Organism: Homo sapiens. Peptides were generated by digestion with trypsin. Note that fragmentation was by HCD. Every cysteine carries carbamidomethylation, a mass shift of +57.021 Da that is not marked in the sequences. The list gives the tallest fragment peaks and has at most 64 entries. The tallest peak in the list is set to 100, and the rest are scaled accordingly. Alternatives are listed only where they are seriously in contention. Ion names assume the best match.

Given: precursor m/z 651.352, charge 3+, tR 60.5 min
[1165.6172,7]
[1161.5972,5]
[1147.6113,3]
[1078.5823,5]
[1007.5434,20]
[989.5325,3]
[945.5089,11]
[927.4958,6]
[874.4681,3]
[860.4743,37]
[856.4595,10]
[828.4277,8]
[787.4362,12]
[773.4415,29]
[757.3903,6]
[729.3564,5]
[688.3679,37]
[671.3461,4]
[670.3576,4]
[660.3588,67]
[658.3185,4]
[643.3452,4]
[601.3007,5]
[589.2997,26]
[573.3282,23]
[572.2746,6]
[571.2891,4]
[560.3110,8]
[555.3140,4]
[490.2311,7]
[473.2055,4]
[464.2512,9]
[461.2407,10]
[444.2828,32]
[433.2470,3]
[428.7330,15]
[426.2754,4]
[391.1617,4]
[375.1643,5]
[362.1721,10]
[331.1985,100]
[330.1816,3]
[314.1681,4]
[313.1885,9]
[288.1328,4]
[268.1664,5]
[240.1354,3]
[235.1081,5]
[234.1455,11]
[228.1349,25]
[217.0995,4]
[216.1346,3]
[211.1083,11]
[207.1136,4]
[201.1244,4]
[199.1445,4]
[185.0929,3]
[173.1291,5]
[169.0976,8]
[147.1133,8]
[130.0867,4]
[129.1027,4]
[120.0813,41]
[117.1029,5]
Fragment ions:
* 147.1133 = y1 +K
* 234.1455 = y2 +S
* 331.1985 = y3 +P
* 444.2828 = y4 +L
* 573.3282 = y5 +E
* 660.3588 = y6 +S
* 773.4415 = y7 +L
* 860.4743 = y8 +S
* 1007.5434 = y9 +F
* 1078.5823 = y10 +A
* 1165.6172 = y11 +S
* 228.1349 = b2 +VQ
* 490.2311 = b4 +FD
* 589.2997 = b5 +V
* 688.3679 = b6 +V
* 787.4362 = b7 +V
* 874.4681 = b8 +S
* 945.5089 = b9 +A
* 129.1027 = y1-H2O
* 130.0867 = y1-NH3
* 216.1346 = y2-H2O
* 313.1885 = y3-H2O
* 314.1681 = y3-NH3
* 426.2754 = y4-H2O
* 555.3140 = y5-H2O
* 989.5325 = y9-H2O
* 1147.6113 = y11-H2O
* 211.1083 = b2-NH3
* 473.2055 = b4-NH3
* 571.2891 = b5-H2O
* 572.2746 = b5-NH3
* 670.3576 = b6-H2O
* 671.3461 = b6-NH3
* 856.4595 = b8-H2O
* 927.4958 = b9-H2O
* 1161.5972 = b11-H2O
* 173.1291 = int(SL-CO)
* 185.0929 = int(PS)
* 199.1445 = int(VV)
* 201.1244 = int(SL)
* 207.1136 = int(FS-CO)
* 217.0995 = int(FS-H2O)
* 235.1081 = int(FS)
* 362.1721 = int(FDV)
* 391.1617 = int(QFD)
* 461.2407 = int(FDVV)
* 120.0813 = immonium F
Rank 1: VQFDVVVSAFSLSELPSK (prob. 99%)
Modifications: none
Matched intensity: 87%
Cleavages seen: 15 of 17
Order not fixed by the main ion series: V1-Q2, F3-D4